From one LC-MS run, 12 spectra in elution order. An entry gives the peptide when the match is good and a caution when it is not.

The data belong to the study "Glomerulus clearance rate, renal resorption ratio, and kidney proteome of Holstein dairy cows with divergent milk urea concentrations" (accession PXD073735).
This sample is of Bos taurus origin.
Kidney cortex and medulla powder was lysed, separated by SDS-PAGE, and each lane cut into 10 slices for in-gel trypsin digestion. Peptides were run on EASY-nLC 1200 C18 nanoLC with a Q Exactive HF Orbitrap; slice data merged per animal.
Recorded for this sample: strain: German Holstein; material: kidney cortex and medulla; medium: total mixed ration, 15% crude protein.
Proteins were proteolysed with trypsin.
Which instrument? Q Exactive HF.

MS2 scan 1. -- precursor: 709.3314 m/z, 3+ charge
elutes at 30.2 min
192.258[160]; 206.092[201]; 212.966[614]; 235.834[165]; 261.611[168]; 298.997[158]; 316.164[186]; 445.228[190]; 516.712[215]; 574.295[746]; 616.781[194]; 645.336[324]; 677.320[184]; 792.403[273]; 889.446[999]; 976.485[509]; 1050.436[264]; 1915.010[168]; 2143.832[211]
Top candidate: SSGDKESSGTNVSPFAPGASSR via the M+1 peak
Probability: 0.90
Theoretical neutral mass: 2123.9720 Da
Explained intensity: 62%
Protein: HEAT repeat-containing protein 5B (HEATR5B, E1BB26)
Residues the ladder does not order: S1-N11, P17-R22
Fragment assignments: 316.164 [int(PFA)], 445.228 [y(9)++], 516.712 [b(11)-H2O++], 574.295 [y(6)+], 645.336 [y(7)+], 792.403 [y(8)+], 889.446 [y(9)+], 976.485 [y(10)+], 1050.436 [b(11)+]

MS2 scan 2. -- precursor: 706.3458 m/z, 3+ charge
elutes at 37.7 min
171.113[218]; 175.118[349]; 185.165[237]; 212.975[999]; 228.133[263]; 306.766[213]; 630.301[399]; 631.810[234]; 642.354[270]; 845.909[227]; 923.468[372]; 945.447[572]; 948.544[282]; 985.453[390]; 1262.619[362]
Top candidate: LNPTWNQPNQDTEAGFKR via the M+1 peak
Probability: 0.90
Theoretical neutral mass: 2115.0134 Da
Explained intensity: 41%
Residues the ladder does not order: L1-N2, P3-T4, W5-Q7, P8-Q10, D11-K17
Fragment assignments: 175.118 [y(1)+], 228.133 [b(2)+], 630.301 [y(16)+++], 631.810 [y(11)++], 845.909 [y(14)++], 923.468 [y(8)+], 1262.619 [y(11)+]

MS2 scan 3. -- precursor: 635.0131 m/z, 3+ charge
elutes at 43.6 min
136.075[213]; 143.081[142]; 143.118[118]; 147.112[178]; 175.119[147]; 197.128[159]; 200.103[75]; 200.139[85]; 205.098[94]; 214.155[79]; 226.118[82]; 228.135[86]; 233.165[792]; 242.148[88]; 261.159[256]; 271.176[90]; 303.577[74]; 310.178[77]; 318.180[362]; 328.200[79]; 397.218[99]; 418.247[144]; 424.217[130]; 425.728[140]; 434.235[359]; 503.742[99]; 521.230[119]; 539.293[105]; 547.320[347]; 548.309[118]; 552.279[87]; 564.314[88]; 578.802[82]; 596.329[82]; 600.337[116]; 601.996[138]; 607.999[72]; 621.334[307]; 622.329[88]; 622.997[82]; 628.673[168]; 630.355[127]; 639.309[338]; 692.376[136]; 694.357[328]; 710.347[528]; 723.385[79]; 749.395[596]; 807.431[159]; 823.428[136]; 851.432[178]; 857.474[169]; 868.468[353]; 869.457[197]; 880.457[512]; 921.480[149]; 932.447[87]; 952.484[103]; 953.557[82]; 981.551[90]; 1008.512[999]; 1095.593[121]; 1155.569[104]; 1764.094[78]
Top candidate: QISRPSAAGINLM(+15.99)IGTTR via the M+1 peak
Probability: 0.90
Theoretical neutral mass: 1901.0153 Da
Explained intensity: 30%
Protein: ATP-dependent RNA helicase A (DHX9, Q28141)
Residues the ladder does not order: Q1-I2, S3-G9, G15-T17
Fragment assignments: 175.119 [y(1)+], 200.103 [int(AAG)], 214.155 [a(2)+], 242.148 [b(2)+], 397.218 [b(8)-H2O++], 425.728 [b(9)-H2O++], 434.235 [y(4)+], 539.293 [b(11)-H2O++], 547.320 [y(5)+], 548.309 [b(11)++], 564.314 [b(5)-H2O+], 596.329 [b(12)-NH3++], 628.673 [prec-H2O+++], 630.355 [y(6)-CH4SO+], 694.357 [y(6)+], 723.385 [b(7)-NH3+], 807.431 [y(7)+], 851.432 [b(9)-NH3+], 868.468 [b(9)+], 921.480 [y(8)+], 953.557 [a(10)+], 981.551 [b(10)+], 1095.593 [b(11)+]

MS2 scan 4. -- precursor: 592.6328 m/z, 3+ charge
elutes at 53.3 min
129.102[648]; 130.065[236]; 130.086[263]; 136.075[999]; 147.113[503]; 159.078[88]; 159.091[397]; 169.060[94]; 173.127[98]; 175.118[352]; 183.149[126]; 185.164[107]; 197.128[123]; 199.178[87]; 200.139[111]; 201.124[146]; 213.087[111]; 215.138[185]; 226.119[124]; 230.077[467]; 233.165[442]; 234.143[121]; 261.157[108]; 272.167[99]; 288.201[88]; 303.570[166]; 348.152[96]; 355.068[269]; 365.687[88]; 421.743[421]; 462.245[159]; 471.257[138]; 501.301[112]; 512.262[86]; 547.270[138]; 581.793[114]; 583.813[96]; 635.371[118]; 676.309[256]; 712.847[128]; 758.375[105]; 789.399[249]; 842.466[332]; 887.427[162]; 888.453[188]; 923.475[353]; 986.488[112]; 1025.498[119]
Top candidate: NKEVTWEVLEGDVEK via the M+1 peak
Probability: 0.99
Theoretical neutral mass: 1773.8785 Da
Explained intensity: 32%
Protein: Lupus La protein homolog (SSB, P10881)
Residues the ladder does not order: N1-V4, T5-W6, G11-E14
Fragment assignments: 129.102 [y(1)-H2O+], 130.086 [y(1)-NH3+], 147.113 [y(1)+], 159.091 [Imm-W], 226.119 [b(2)-NH3+], 471.257 [b(4)+], 547.270 [y(5)+], 676.309 [y(6)+], 758.375 [b(6)+], 789.399 [y(7)+], 887.427 [b(7)+], 888.453 [y(8)+], 986.488 [b(8)+]

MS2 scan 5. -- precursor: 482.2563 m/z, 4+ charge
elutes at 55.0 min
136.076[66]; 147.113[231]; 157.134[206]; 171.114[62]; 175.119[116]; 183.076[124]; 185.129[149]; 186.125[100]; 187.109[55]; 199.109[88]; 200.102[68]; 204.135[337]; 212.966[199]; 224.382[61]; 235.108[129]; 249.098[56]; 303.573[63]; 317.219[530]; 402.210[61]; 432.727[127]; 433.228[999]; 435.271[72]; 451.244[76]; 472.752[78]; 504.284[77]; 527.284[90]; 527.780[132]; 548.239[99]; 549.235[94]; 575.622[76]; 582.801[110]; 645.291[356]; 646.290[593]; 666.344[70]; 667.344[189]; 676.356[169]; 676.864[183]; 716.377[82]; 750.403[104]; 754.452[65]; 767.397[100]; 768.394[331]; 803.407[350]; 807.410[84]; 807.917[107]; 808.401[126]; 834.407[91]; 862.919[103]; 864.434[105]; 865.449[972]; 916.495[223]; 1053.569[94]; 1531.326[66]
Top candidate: IAQN(+0.98)FGLQHLSSGHFLR
Probability: 0.45
Close rivals: IAQNFGLQ(+0.98)HLSSGHFLR (0.40); IAQNFGLQHLSSGHFLR via the M+1 peak (0.05); IAQ(+0.98)NFGLQHLSSGHFLR (0.05)
Protein: Adenylate kinase 4, mitochondrial (AK4, Q0VCP1)
Fragment assignments under the best match: 157.134 [a(2)+], 175.119 [y(1)+], 185.129 [b(2)+], 402.210 [y(7)++], 435.271 [y(3)+], 451.244 [y(12)+++], 527.284 [y(9)++], 582.801 [y(10)-NH3++], 676.356 [y(12)++], 716.377 [y(6)+], 803.407 [y(7)+], 807.410 [y(14)++], 807.917 [y(14)++ isotope], 862.919 [y(15)-NH3++], 916.495 [y(8)+], 1053.569 [y(9)+]

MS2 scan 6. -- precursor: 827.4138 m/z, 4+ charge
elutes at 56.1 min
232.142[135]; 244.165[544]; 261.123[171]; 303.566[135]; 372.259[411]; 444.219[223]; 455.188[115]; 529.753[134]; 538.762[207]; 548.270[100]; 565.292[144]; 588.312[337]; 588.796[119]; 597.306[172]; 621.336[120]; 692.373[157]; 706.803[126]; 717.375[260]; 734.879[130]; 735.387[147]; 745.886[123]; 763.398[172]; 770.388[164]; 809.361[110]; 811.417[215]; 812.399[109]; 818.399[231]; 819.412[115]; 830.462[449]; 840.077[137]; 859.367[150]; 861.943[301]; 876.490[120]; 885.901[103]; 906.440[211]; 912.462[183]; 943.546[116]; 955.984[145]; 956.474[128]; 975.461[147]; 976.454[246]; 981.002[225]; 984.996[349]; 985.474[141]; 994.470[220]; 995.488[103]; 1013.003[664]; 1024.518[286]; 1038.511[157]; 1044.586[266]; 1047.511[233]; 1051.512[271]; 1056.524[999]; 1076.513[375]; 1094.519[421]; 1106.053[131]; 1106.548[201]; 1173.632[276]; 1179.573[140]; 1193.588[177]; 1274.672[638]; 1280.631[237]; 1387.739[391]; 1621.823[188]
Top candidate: KAPGFGGFGSSTVSGGSTTSM(+15.99)ITETIIETDKPK via the M+2 peak
Probability: 0.99
Theoretical neutral mass: 3303.6181 Da
Explained intensity: 63%
Protein: Coatomer subunit delta (ARCN1, P53619)
Residues the ladder does not order: K1-G9, S11-T12, M21-I22, E28-D30, P32-K33
Fragment assignments: 244.165 [y(2)+], 372.259 [y(3)+], 538.762 [b(12)-H2O++], 588.796 [b(13)-NH3++], 597.306 [b(13)++], 717.375 [y(6)+], 811.417 [y(14)++], 819.412 [b(9)+], 830.462 [y(7)+], 861.943 [y(15)++], 885.901 [b(20)++], 906.440 [b(10)+], 912.462 [y(16)++], 943.546 [y(8)+], 955.984 [y(17)++], 975.461 [b(11)-H2O+], 976.454 [b(11)-NH3+], 981.002 [y(19)-CH4SO++], 1013.003 [y(19)++], 1024.518 [y(20)-CH4SO++], 1044.586 [y(9)+], 1047.511 [y(20)-H2O++], 1056.524 [y(20)++], 1076.513 [b(12)-H2O+], 1094.519 [b(12)+], 1106.053 [y(21)++], 1106.548 [y(21)++ isotope], 1173.632 [y(10)+], 1193.588 [b(13)+], 1274.672 [y(11)+], 1280.631 [b(14)+], 1621.823 [y(14)+]

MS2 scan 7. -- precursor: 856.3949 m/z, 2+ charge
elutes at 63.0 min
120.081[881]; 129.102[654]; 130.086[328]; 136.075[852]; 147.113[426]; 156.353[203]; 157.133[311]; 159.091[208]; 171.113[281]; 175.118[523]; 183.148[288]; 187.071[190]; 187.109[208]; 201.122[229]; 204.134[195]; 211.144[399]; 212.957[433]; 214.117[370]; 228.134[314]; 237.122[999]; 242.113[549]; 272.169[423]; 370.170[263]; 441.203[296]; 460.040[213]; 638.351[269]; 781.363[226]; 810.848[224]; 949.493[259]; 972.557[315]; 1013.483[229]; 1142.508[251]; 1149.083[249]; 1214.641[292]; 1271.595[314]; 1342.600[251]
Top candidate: (+27.99)-NVQAEEM(+15.99)VEFSSGLK
Probability: 0.35
Fragment assignments: 120.081 [Imm-F], 129.102 [y(1)-H2O+], 130.086 [y(1)-NH3+], 147.113 [y(1)+], 214.117 [a(2)+], 242.113 [b(2)+], 370.170 [b(3)+], 441.203 [b(4)+], 638.351 [y(6)+], 949.493 [y(9)-CH4SO+], 1013.483 [y(9)+], 1271.595 [y(11)+], 1342.600 [y(12)+]

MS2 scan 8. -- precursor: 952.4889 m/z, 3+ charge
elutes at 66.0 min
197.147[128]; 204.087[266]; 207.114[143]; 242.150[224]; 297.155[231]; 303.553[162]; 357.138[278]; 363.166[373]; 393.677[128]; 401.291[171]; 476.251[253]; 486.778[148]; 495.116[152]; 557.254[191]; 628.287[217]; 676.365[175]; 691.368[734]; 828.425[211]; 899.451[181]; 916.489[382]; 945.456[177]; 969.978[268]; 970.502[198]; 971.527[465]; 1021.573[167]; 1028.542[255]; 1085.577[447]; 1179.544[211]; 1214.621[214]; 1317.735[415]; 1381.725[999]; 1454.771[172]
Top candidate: SFQLQLQAPSGDTVPAQGGPPM(+15.99)TQLLR via the M+2 peak
Probability: 0.85
Theoretical neutral mass: 2852.4491 Da
Explained intensity: 65%
Protein: AP-1 complex subunit gamma (AP1G2, F6QYT8)
Residues the ladder does not order: S1-Q3, Q5-A8, P9-V14, P15-Q17, P20-Q24, L25-R27
Fragment assignments: 207.114 [a(2)+], 242.150 [int(QL)], 297.155 [int(QAP)], 357.138 [int(PSGD)], 363.166 [b(3)+], 401.291 [y(3)+], 476.251 [b(4)+], 557.254 [int(PSGDTV)], 691.368 [y(13)++], 828.425 [b(7)-NH3+], 916.489 [b(8)+], 971.527 [y(8)+], 1021.573 [y(10)-CH4SO+], 1085.577 [y(10)+], 1317.735 [y(13)-CH4SO+], 1381.725 [y(13)+]

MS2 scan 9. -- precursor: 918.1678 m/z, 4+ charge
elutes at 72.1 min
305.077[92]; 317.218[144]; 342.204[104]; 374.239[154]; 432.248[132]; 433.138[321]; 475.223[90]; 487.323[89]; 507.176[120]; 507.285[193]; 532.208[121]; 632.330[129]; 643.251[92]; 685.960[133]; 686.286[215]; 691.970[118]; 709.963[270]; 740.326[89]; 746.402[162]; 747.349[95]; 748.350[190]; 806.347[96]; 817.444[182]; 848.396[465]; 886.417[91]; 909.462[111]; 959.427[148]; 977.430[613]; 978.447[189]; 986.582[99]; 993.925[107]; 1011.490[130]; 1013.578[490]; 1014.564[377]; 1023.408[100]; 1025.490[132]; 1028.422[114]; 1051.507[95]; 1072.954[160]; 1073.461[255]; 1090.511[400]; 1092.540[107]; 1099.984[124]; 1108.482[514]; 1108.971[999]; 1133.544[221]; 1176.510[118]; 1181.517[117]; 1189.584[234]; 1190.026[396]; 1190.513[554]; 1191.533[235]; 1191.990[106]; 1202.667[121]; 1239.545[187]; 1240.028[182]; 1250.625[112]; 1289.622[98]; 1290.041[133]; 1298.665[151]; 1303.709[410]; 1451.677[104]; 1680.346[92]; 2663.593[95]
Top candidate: FPTSLGGHGSDAMHTDPDYSAAYVVLETDAEDGLK via the M+3 peak
Probability: 0.90
Theoretical neutral mass: 3665.6468 Da
Explained intensity: 37%
Protein: Mitochondrial enolase superfamily member 1 (ENOSF1, Q2KIA9)
Residues the ladder does not order: F1-D16, P17-Y19, A30-E31, G33-K35
Fragment assignments: 317.218 [y(3)+], 342.204 [int(VLE)], 432.248 [y(4)+], 632.330 [y(6)+], 691.970 [b(20)+++], 747.349 [y(7)+], 748.350 [y(7)+ isotope], 806.347 [b(16)++], 848.396 [y(8)+], 959.427 [y(9)-H2O+], 977.430 [y(9)+], 993.925 [b(19)++], 1028.422 [b(20)-H2O++], 1072.954 [b(21)++], 1073.461 [b(21)++ isotope], 1090.511 [y(10)+], 1108.482 [b(22)++], 1189.584 [y(11)+], 1190.026 [b(23)++], 1239.545 [b(24)++], 1451.677 [b(28)-H2O++]

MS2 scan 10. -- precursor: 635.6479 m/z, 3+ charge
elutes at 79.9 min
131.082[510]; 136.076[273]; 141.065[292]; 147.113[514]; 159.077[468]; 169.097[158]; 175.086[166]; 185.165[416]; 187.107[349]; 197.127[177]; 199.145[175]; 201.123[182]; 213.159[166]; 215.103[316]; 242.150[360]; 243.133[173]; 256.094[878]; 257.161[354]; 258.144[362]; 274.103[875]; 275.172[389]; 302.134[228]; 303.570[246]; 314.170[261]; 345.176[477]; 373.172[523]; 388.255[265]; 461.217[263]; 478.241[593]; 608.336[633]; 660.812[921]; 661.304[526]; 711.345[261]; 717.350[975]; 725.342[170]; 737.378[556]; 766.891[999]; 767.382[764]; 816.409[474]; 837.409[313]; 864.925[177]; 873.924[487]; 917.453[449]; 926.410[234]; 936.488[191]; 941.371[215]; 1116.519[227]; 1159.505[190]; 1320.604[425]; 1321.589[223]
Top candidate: ASDVVLGFDELEGYLQK with a sodium ion in place of a proton (+21.982 Da) (unlocalised)
Probability: 0.90
Protein: Galactose mutarotase (GALM, Q5EA79)
Fragment assignments: 131.082 [a(2)+], 136.076 [Imm-Y], 141.065 [b(2)-H2O+], 147.113 [y(1)+], 159.077 [b(2)+], 185.165 [int(VL-CO)], 187.107 [int(DV-CO)], 199.145 [int(VV)], 213.159 [int(VL)], 215.103 [int(DV)], 242.150 [int(LQ)], 243.133 [int(EL)], 256.094 [b(3)-H2O+], 257.161 [y(2)-H2O+], 258.144 [y(2)-NH3+], 274.103 [b(3)+], 275.172 [y(2)+], 302.134 [int(SDV)], 314.170 [int(DVV)], 345.176 [a(4)+], 373.172 [b(4)+], 388.255 [y(3)+], 608.336 [y(5)+], 660.812 [y(11)++], 717.350 [y(12)++], 737.378 [y(6)+], 766.891 [y(13)++], 816.409 [y(14)++], 864.925 [y(15)-H2O++], 873.924 [y(15)++], 917.453 [y(16)++], 926.410 [b(9)+], 1116.519 [y(9)+], 1320.604 [y(11)+]

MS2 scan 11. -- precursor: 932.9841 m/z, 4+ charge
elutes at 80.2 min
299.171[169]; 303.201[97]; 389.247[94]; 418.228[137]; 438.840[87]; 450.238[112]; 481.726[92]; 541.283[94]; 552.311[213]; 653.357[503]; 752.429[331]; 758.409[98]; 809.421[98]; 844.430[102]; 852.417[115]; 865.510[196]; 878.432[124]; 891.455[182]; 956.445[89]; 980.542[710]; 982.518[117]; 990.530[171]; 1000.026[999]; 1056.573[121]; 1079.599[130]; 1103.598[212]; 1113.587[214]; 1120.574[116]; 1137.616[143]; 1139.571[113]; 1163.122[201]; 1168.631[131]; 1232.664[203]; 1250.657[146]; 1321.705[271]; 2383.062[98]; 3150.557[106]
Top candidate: VAQYM(+15.99)ADVLEDSKDKVQENLLANGVDLVTYITR via the M+2 peak
Probability: 0.85
Theoretical neutral mass: 3725.8822 Da
Explained intensity: 42%
Protein: V-type proton ATPase subunit C 1 (ATP6V1C1, P21282)
Residues the ladder does not order: V1-Q3, Y4-L21, N23-G24, I31-R33
Fragment assignments: 299.171 [b(3)+], 389.247 [y(3)+], 552.311 [y(4)+], 653.357 [y(5)+], 752.429 [y(6)+], 865.510 [y(7)+], 980.542 [y(8)+], 1079.599 [y(9)+], 1232.664 [y(11)-H2O+], 1250.657 [y(11)+], 1321.705 [y(12)+]

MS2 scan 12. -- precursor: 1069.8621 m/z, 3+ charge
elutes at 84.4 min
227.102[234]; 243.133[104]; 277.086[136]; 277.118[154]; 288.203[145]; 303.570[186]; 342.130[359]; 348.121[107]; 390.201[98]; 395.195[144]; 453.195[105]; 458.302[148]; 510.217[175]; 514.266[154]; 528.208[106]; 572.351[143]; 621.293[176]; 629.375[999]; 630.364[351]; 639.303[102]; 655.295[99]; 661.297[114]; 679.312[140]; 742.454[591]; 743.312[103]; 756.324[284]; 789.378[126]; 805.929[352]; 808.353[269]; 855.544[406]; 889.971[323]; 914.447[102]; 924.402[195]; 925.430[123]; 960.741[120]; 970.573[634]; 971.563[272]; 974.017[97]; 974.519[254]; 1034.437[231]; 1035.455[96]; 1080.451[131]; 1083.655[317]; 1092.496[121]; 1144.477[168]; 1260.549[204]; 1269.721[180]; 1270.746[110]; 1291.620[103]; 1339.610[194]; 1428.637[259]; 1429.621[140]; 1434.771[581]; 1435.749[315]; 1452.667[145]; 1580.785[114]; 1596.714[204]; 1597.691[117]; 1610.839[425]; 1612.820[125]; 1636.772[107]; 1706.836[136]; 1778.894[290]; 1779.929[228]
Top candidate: EFLAAM(+15.99)EPEPEPAPAPDEWLDILGNGLLR via the M+1 peak
Probability: 0.99
Theoretical neutral mass: 3205.5642 Da
Explained intensity: 60%
Residues the ladder does not order: E1-F2, A4-M6, P8-E9, P10-E11, P12-A13, P14-A15, P16-E18, G26-L27, L28-R29
Fragment assignments: 227.102 [int(EP)], 277.086 [int(M(+15.99)E)], 277.118 [b(2)+], 288.203 [y(2)+], 342.130 [int(PDE)], 348.121 [int(AM(+15.99)E)], 390.201 [b(3)+], 453.195 [int(EPEP)], 458.302 [y(4)+], 510.217 [int(PAPDE)], 514.266 [b(5)-H2O+], 528.208 [int(PDEW)], 572.351 [y(5)+], 629.375 [y(6)+], 661.297 [b(6)-H2O+], 679.312 [b(6)+], 742.454 [y(7)+], 805.929 [y(14)++], 808.353 [b(7)+], 855.544 [y(8)+], 889.971 [y(16)++], 970.573 [y(9)+], 974.017 [y(18)++], 974.519 [y(18)++ isotope], 1034.437 [b(9)+], 1083.655 [y(10)+], 1260.549 [b(11)+], 1269.721 [y(11)+], 1339.610 [b(12)-H2O+], 1428.637 [b(13)+], 1596.714 [b(15)+], 1610.839 [y(14)+]